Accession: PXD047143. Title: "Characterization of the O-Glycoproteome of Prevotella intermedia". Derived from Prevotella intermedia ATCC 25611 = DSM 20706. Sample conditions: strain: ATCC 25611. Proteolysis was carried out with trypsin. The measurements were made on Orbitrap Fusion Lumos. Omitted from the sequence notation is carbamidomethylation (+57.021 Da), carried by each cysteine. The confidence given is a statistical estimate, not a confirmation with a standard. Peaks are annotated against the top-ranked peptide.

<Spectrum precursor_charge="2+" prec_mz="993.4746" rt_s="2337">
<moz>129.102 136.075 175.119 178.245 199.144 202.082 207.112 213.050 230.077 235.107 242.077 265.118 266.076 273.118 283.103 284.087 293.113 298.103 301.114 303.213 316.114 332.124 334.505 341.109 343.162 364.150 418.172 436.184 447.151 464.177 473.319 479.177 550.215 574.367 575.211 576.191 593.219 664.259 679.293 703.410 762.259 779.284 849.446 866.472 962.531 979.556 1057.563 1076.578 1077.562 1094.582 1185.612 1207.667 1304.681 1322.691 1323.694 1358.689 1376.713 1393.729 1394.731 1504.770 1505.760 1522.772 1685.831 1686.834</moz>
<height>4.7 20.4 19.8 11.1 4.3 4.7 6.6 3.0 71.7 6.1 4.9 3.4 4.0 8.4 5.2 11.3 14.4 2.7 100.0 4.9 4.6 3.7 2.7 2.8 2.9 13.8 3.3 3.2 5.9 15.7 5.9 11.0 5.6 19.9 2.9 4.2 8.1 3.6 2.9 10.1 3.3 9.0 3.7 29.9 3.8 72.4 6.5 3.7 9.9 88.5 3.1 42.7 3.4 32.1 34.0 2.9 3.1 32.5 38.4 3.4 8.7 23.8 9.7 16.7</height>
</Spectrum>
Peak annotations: immonium Y = 136.075 | y1 = 175.119 | a2 = 202.082 | internal AY-CO = 207.112 | b2-NH3 = 213.050 | b2 = 230.077 | internal AY = 235.107 | internal YE-CO = 265.118 | a3 = 273.118 | b3-H2O = 283.103 | b3-NH3 = 284.087 | internal YE = 293.113 | internal EAD-H2O = 298.103 | b3 = 301.114 | y2 = 303.213 | internal EAD = 316.114 | internal AYE = 364.150 | a4 = 436.184 | b4-NH3 = 447.151 | b4 = 464.177 | y4 = 473.319 | internal DAYE = 479.177 | y5 = 574.367 | b5-H2O = 575.211 | b5-NH3 = 576.191 | b5 = 593.219 | b6 = 664.259 | y6 = 703.410 | b7-NH3 = 762.259 | b7 = 779.284 | y7-NH3 = 849.446 | y7 = 866.472 | y8-NH3 = 962.531 | y8 = 979.556 | y9-H2O = 1076.578 | y9-NH3 = 1077.562 | y9 = 1094.582 | y10 = 1207.667 | y11-H2O = 1304.681 | y11 = 1322.691 | y11 M+1 = 1323.694 | y12-NH3 = 1376.713 | y12 = 1393.729 | y12 M+1 = 1394.731 | y13-H2O = 1504.770 | y13 = 1522.772 | y14 = 1685.831 | y14 M+1 = 1686.834
Ranked matches:
#1 NDAYEADIN(+0.98)LYETGLKR - almost certain
PTMs: deamidation on N9
Calculated mass: 1984.9378 Da
Error: -1.6 ppm
Explained intensity: 92%
Bond coverage: 14 of 16
Measured neutral mass: 1984.935 Da